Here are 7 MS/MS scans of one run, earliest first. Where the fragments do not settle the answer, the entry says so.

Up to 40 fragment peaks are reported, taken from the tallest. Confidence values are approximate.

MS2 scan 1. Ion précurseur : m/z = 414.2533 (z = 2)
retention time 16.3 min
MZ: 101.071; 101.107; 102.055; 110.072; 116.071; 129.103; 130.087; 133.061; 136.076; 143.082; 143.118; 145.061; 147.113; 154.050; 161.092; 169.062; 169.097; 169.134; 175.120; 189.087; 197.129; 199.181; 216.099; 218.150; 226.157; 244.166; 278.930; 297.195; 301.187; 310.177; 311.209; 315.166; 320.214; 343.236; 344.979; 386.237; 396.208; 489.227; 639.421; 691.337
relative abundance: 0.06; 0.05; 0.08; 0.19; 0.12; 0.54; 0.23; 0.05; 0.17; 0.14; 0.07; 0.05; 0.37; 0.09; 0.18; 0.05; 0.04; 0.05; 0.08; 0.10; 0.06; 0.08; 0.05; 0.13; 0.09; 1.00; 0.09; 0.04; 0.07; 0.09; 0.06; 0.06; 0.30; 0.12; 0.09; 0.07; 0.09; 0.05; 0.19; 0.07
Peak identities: no assignments
Sequences that fit: unidentified

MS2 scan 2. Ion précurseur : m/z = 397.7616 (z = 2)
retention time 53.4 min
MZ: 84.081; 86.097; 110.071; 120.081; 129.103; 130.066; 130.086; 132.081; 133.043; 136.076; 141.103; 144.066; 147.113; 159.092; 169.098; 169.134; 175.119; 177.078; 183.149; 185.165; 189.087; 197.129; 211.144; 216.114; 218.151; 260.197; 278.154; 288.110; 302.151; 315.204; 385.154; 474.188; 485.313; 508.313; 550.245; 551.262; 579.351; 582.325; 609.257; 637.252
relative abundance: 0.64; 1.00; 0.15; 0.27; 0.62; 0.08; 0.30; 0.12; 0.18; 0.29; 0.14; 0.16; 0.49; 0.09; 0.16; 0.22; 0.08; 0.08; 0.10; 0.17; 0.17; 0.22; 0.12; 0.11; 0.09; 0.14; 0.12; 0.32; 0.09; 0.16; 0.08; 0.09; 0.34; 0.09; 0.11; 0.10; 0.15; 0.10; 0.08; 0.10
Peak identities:
y_1	147.113
y_2	260.197
b_2	211.144
y_1-H2O	129.103
y_1-NH3	130.086
a_2	183.149
imm(K-NH3)	84.081
imm(L/I)	86.097
Sequences that fit:
- LPLPNLK [30%]
- IPVPIQK [10%]

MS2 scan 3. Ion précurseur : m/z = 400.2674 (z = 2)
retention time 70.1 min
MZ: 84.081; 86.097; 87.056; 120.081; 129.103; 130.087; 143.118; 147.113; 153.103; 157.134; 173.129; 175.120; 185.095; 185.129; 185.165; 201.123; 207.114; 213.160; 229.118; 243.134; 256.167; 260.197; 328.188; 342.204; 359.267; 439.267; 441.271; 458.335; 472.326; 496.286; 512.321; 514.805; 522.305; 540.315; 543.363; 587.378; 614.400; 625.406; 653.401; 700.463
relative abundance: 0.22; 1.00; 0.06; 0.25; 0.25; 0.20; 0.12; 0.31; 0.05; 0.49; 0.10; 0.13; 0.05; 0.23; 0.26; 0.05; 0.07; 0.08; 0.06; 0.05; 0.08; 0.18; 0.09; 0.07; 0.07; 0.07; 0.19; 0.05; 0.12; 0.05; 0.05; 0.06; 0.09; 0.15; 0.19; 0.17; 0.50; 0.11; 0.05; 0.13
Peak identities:
y_1	147.113
y_2	260.197
y_3	359.267
y_4	458.335
y_5	587.378
y_6	700.463
b_2	213.160
b_3	342.204
b_4	441.271
y_1-H2O	129.103
y_1-NH3	130.087
a_2	185.165
EV-CO internal	201.123
EV internal	229.118
LE internal	243.134
EVV internal	328.188
imm(K-NH3)	84.081
imm(L/I)	86.097
Sequences that fit:
- VLEVVLK [95%]
Molecular formula: C38H70N8O10
Explained intensity: 53%
Order not fixed by the main ion series: none

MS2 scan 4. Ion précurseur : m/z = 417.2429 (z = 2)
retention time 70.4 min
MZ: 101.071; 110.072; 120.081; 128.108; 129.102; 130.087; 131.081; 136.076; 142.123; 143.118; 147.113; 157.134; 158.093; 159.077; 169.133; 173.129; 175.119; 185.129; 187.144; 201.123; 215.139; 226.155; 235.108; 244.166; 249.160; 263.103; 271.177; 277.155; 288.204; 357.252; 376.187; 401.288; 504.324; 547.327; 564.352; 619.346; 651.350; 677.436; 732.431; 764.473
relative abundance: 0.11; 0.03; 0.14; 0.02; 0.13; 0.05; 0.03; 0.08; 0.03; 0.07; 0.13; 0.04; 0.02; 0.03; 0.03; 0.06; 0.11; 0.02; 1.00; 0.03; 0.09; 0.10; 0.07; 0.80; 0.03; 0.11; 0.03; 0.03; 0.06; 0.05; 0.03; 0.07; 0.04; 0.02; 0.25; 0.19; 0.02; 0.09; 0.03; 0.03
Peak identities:
y_1	147.113
y_6	619.346
y_7	732.431
b_2	215.139
y_1-H2O	129.102
y_1-NH3	130.087
a_2	187.144
Sequences that fit:
- TLANSLSK [20%]
- TIKSQEK [15%]

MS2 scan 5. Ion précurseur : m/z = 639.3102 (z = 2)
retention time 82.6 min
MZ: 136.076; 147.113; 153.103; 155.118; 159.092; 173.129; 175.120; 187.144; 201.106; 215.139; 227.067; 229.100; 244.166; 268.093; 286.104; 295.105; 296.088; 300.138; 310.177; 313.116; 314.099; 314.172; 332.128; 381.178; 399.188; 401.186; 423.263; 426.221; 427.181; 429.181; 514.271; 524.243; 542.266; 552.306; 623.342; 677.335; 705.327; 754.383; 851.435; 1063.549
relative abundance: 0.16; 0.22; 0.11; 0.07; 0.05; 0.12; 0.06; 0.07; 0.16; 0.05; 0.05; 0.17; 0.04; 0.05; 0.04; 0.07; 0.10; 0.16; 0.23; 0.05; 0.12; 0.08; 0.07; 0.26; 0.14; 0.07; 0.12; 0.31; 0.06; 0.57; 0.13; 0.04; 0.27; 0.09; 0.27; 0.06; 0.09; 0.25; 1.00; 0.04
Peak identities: no assignments
Sequences that fit: not identified

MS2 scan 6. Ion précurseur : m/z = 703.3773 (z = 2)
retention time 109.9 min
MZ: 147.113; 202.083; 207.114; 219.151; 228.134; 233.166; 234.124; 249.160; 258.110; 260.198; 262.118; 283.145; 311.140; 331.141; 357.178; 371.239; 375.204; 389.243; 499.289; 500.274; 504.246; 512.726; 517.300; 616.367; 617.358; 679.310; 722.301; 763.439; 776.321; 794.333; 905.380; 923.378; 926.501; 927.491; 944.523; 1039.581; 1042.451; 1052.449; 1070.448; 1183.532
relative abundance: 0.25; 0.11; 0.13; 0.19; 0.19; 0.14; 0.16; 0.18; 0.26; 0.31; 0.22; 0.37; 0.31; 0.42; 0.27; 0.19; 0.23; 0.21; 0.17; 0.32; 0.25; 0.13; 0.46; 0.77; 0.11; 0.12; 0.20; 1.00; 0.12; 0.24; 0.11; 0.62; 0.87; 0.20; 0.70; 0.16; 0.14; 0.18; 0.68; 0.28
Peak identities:
y_8	944.523
b_2	262.118
y_8-H2O	926.501
y_8-NH3	927.491
y_9-H2O	1039.581
b_3-H2O	331.141
a_2	234.124
Sequences that fit:
- NFSIPFPIESVR [50%]
Looks chimeric with: GGSFSDKDEFLYFVQELK, 3+, precursor 703.68. Ions: y_1 147.113, b_3 202.083, y_2 260.198, y_4 517.300, y_5 616.367, y_6 763.439, b_8 794.333, b_9 923.378, b_10 1070.448, b_11 1183.532

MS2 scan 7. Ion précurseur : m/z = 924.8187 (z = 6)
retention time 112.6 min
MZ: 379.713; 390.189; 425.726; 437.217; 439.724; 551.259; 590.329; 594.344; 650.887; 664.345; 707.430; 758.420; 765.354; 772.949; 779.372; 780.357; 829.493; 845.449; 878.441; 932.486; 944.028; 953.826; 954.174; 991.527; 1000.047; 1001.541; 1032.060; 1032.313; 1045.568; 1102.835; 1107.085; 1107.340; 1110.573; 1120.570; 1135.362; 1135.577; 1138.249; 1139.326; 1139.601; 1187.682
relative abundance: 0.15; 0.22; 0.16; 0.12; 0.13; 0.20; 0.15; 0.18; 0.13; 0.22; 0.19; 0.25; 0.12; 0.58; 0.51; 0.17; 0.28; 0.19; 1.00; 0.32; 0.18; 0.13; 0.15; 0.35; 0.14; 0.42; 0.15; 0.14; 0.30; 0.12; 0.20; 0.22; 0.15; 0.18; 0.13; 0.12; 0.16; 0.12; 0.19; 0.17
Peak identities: no assignments
Sequences that fit: unidentified

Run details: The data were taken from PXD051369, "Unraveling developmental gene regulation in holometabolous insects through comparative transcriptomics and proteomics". Species sampled: Bombyx mori. enzyme=trypsin. Acquisition details: instrument Orbitrap Exploris 480, fragmentation HCD.